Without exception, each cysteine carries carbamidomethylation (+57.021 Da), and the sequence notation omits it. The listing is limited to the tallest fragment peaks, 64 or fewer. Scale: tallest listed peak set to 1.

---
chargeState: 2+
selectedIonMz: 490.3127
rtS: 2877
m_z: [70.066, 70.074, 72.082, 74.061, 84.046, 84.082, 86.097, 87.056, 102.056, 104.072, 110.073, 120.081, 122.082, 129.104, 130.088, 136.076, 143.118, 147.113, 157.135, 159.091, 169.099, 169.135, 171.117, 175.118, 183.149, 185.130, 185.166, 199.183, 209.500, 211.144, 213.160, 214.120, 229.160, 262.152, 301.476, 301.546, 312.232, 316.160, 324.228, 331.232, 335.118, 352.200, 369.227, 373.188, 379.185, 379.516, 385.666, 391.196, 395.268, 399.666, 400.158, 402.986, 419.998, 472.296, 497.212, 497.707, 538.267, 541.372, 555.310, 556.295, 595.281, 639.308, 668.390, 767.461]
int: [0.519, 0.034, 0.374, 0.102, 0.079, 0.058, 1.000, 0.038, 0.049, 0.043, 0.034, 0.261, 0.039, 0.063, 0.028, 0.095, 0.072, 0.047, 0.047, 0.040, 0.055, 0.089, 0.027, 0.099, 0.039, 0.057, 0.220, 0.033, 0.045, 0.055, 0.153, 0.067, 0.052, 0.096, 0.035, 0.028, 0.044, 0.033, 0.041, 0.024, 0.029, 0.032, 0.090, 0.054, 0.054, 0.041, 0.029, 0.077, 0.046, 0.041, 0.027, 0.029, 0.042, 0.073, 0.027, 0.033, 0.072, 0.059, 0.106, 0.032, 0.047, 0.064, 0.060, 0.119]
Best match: LVVIWPPR
Assignment confidence: 0.98
Modifications: none; Precursor mass error: +9.6 ppm; Explained intensity: 52%; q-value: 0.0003; Protein match: Uncharacterized protein MISP3 (MISP3, Q96FF7); Species: Homo sapiens; Order not shown by the fragments: L1-V2
Labelled peaks: imm(P) = 70.066, imm(V) = 72.082, imm(L/I) = 86.097, imm(W) = 159.091, y1 = 175.118, a2 = 185.166, b2 = 213.160, b3 = 312.232, y3-NH3 = 352.200, y3 = 369.227, y4-NH3 = 538.267, y4 = 555.310, y5 = 668.390, y6 = 767.461

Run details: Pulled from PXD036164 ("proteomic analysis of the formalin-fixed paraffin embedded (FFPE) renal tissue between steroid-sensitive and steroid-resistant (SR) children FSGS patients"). The sample analysed here came from Homo sapiens. Sample conditions: material: kidney biopsy, formalin-fixed paraffin-embedded; clinical group: focal segmental glomerulosclerosis (children). The peptides come from proteins digested with trypsin. Acquisition: HCD on Q Exactive HF.